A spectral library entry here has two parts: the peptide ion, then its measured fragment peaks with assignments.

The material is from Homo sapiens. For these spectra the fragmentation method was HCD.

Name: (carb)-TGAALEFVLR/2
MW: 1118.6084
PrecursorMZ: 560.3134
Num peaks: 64
101.202 48
107.295 47
108.340 49
121.607 52
127.050 143
136.226 58
137.341 49
138.157 47
141.065 96
145.061 178 b1
157.134 75 internal AL-CO
159.076 228
166.720 87
167.465 47
175.119 408 y1
184.072 998 b2-H2O
185.090 49
185.129 74 internal AL
186.979 55
200.103 70 internal GAA
202.082 229 b2
203.762 47
213.159 52 internal VL
219.988 52
230.113 293
243.133 122 internal LE
245.124 167 a3
247.145 52 internal FV
247.191 48
256.095 74
271.177 151 y2-NH3
273.119 980 b3
273.370 49
288.203 87 y2
301.150 89
326.629 47
327.494 49
328.636 49
338.867 46
342.646 50
344.156 340 b4
387.273 140 y3
390.200 106 internal LEF
430.348 48
440.714 48
457.234 51
461.237 65 internal ALEF
469.821 56
534.339 622 y4
577.474 58
611.568 50
663.382 932 y5
721.200 54
770.662 50
773.272 52
776.467 999 y6
838.098 56
847.504 822 y7
918.542 155 y8
975.562 487 y9
1013.486 49
1059.875 51
1100.510 55
1111.556 55
Chance of being right: 0.99

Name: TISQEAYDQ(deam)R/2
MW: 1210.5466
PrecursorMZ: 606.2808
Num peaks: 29
111.950 16
171.701 19
175.119 24 y1
187.145 999 a2
215.140 300 b2
216.099 136 internal SQ
221.085 70
221.434 23
225.043 53
239.095 59
239.503 22
246.590 23
258.109 25 internal QE
295.104 61
299.062 25
303.178 38
304.162 252 y2
356.134 28
419.187 31 y3
511.633 34
573.090 38
582.253 44 y4
653.290 152 y5
782.332 183 y6
971.260 35
996.437 51
997.429 574 y8
1017.723 38
1044.832 40
Chance of being right: 0.99

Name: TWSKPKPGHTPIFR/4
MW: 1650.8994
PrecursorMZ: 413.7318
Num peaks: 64
129.066 181
129.102 999
130.065 127
132.081 197
143.117 77
159.091 164 Imm-W
170.059 77
171.112 59
175.118 79 y1
183.149 58
187.086 116
198.123 67 internal SK-H2O
216.134 226 internal SK
226.155 256 internal KP
260.139 545 a2
266.665 354 y4^2+
288.133 156 b2
317.188 51 y5^2+
322.186 163 y2
376.714 168 y6-H2O^2+
377.885 66
385.718 68 y6^2+
393.187 47 internal PGHT
394.229 24
405.225 61 y7-H2O^2+
409.228 44 parent-H2O^4+
417.234 24
420.583 42
435.270 153 y3
448.228 25
449.594 176
453.749 400 y8-H2O^2+
455.597 109 y12^3+
462.755 362 y8^2+
496.612 40
501.269 28 b9-H2O^2+
501.764 25 b9-NH3^2+
502.613 26
503.283 26
505.945 61
510.272 89 b9^2+
511.621 142
511.954 176
512.279 37
517.288 167 internal PKPGH
517.959 118
526.801 58 y9^2+
532.324 817 y4
566.322 249 y10-H2O^2+
575.328 270 y10^2+
590.337 24
618.335 138 internal PKPGHT
633.375 114 y5
634.369 46
639.375 60 y11^2+
658.315 180
674.387 50
682.891 66 y12^2+
732.414 70
827.448 24 y7
833.460 27
906.495 144 y8-H2O
924.506 272 y8
926.497 27
Chance of being right: 0.99

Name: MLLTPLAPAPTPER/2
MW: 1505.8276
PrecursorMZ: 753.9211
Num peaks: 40
116.072 15
129.103 21
136.076 23
141.710 17
155.354 26
164.978 16
172.116 48
175.119 31 y1
176.513 22
183.149 53 internal PL-CO
187.072 28
192.748 25
199.109 21 internal TP
200.985 18
206.619 20
210.195 19
211.144 116 internal PL
215.139 112 internal LT
217.137 368 a2
226.283 23
227.102 27 internal PE
230.112 30
245.132 389 b2
282.181 110 internal PLA
358.215 135 b3
383.231 30 internal TPLA
459.264 100 b4
512.251 36
524.793 48 y10^2+
599.313 36 y5
709.016 32
767.405 607 y7
783.355 33
817.330 27
838.449 119 y8
951.528 56 y9
1048.578 999 y10
1149.623 172 y11
1262.712 43 y12
1342.787 34
Chance of being right: 0.99

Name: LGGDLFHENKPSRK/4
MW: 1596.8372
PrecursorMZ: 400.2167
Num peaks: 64
101.072 80
102.056 85 Imm-E
110.072 560 Imm-H
112.088 81 Imm-R-NH3
115.051 180
119.050 58
120.081 729 Imm-F
127.051 65
127.087 75
129.103 568 y1-H2O
130.066 152
130.087 163 y1-NH3
136.076 999
143.118 97 a2
147.113 260 y1
155.082 65
158.093 105
159.092 94
171.113 108 b2
173.056 65
173.129 76
175.120 375
185.165 92
186.034 299
201.124 191
213.160 86
230.078 242 internal GGD
244.153 131 y4^2+
249.160 152
262.140 80
266.161 59
267.110 63
284.172 82
285.135 126
288.204 99
299.118 330
303.178 89
315.167 86
332.518 63 y8^3+
359.204 164
370.155 277
390.247 68 y3
398.219 58 internal LFH
418.996 271
419.235 71 y10^3+
434.225 76
447.234 83
476.586 103 y12^3+
476.920 141 y12^3+ iso1
487.300 594 y4
495.593 117 y13^3+
495.927 139 y13^3+ iso1
498.274 400 y8^2+
507.760 104
524.272 129
527.180 82
563.797 63
564.302 70
571.808 448 y9^2+
628.350 175 y10^2+
663.311 62
685.864 145 y11^2+
729.436 95 y6
858.481 132 y7
Chance of being right: 0.99